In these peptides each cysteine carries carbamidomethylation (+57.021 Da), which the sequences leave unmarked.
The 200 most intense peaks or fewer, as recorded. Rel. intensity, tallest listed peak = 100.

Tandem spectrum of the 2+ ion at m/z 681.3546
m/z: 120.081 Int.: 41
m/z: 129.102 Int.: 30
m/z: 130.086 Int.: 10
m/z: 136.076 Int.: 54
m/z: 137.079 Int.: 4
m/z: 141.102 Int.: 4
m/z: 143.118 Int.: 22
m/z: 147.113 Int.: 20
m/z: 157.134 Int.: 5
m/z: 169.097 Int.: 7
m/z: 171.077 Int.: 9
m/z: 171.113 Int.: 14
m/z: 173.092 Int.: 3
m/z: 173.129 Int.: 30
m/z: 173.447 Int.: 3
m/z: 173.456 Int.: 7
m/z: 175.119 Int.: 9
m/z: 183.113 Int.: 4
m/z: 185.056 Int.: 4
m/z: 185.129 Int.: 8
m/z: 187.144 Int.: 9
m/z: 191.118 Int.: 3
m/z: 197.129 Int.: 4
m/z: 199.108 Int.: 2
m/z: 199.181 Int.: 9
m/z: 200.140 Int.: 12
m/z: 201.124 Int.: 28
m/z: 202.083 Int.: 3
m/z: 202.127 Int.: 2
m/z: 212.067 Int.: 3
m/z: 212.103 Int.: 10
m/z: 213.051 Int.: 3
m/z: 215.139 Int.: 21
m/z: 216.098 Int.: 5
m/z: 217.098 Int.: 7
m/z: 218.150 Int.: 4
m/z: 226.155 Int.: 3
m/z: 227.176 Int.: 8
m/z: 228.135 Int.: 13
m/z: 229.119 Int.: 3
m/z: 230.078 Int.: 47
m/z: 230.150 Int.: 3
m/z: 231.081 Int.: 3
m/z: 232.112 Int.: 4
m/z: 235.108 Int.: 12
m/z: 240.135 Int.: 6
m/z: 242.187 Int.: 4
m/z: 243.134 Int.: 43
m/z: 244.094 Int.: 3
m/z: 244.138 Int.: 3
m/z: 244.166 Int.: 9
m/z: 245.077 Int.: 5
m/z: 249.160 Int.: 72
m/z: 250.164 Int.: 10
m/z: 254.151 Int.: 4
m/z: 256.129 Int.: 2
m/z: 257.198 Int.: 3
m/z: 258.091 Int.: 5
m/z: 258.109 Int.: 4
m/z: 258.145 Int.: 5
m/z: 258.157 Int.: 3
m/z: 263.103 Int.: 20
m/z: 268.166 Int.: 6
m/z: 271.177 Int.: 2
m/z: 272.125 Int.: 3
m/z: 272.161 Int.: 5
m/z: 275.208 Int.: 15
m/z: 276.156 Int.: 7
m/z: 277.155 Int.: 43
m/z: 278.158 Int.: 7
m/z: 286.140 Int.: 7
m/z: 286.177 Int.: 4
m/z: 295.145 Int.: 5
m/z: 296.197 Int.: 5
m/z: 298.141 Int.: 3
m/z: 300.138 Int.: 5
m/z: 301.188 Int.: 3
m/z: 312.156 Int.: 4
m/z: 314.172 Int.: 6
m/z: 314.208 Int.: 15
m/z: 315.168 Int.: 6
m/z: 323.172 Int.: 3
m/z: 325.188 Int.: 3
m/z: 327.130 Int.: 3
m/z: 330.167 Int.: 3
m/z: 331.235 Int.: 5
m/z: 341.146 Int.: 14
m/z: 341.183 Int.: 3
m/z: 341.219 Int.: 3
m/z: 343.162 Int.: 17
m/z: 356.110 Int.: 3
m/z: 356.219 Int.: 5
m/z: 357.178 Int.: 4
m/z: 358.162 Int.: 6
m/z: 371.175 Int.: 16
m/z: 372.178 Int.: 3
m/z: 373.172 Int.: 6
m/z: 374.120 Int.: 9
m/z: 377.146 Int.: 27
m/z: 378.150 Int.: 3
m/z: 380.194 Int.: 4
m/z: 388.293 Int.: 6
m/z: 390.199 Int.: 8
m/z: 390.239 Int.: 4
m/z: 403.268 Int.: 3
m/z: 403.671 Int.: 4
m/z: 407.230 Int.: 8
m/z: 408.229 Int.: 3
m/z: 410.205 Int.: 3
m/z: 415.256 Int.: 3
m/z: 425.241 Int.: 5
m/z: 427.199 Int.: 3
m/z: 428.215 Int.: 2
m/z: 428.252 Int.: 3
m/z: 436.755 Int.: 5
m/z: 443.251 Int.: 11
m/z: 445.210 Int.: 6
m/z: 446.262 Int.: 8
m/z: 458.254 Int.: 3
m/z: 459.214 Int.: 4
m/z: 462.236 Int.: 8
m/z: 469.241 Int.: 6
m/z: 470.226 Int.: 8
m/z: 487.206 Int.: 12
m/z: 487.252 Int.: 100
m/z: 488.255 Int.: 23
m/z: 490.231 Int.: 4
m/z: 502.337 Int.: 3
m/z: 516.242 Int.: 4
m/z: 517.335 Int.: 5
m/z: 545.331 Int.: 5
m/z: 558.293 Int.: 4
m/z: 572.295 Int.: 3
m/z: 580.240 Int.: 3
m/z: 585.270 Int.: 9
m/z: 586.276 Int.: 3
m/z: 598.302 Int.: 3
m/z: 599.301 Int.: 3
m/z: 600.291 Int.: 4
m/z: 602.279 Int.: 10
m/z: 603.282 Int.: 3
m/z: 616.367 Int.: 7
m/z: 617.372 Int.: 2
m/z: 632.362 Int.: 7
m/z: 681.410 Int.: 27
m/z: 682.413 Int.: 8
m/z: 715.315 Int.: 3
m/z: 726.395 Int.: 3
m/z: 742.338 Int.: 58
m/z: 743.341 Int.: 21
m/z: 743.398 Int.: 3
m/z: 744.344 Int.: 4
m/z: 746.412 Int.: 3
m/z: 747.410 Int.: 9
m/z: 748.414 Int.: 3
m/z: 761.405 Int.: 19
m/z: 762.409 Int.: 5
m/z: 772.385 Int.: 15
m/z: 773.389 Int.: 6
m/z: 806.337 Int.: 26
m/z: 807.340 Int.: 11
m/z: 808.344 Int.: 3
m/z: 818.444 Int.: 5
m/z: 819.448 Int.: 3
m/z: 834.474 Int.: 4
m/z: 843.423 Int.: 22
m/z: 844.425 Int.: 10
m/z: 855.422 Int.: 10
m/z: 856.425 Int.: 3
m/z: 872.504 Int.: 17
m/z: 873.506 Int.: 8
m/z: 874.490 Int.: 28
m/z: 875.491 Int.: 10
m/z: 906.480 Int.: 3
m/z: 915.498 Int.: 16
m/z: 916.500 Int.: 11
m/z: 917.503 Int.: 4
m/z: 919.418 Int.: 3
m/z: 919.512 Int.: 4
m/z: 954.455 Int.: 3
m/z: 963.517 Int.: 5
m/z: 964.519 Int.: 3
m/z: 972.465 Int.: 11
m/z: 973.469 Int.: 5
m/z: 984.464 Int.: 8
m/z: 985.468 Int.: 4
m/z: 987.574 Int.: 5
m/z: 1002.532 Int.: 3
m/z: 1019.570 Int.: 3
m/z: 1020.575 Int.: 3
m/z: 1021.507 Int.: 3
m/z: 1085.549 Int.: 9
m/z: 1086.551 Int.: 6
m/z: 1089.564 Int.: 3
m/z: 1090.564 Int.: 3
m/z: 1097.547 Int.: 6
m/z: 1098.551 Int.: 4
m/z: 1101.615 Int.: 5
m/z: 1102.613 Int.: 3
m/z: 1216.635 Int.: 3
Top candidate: YLLEAGLDPNEK - 99%
Modifications: none; Formula: C61H96N14O21; Precursor error: +5.3 ppm; Cleavages seen: 9 of 11; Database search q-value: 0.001; Protein: Ankyrin repeat protein (HMPREF0397_0783, D5RC48); Protein's organism: Fusobacterium nucleatum; Residues the ladder does not order: Y1-L2, G6-L7
Fragment assignments: 147.113 y1 | 276.156 y2 | 390.199 y3 | 487.252 y4 | 602.279 y5 | 772.385 y7 | 843.423 y8 | 972.465 y9 | 1085.549 y10 | 277.155 b2 | 390.239 b3 | 129.102 y1-H2O | 130.086 y1-NH3 | 258.145 y2-H2O | 373.172 y3-NH3 | 469.241 y4-H2O | 470.226 y4-NH3 | 954.455 y9-H2O | 249.160 a2 | 258.109 int(EAG) | 286.140 int(GLD) | 314.172 int(LEA) | 327.130 int(DPN) | 341.146 int(PNE) | 356.219 int(LLE) | 357.178 int(AGLD) | 136.076 imm(Y) | 137.079 imm(Y) 13C | 250.164 a2 13C | 278.158 b2 13C | 488.255 y4 13C | 603.282 y5 13C | 773.389 y7 13C | 844.425 y8 13C | 973.469 y9 13C | 1086.551 y10 13C
Likely also present: DNLFPCIVQKK/2 at m/z 681.37, with 230.078 b2 | 275.208 y2 | 343.162 b3 | 403.268 y3 | 490.231 b4 | 502.337 y4 | 872.504 y7 | 1019.570 y8

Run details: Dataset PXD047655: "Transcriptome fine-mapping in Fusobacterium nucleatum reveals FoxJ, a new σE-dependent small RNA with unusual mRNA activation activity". Derived from Fusobacterium nucleatum subsp. nucleatum ATCC 23726. The proteins underwent trypsin digestion. For these measurements the instrument was Orbitrap Fusion and fragmentation was done by HCD.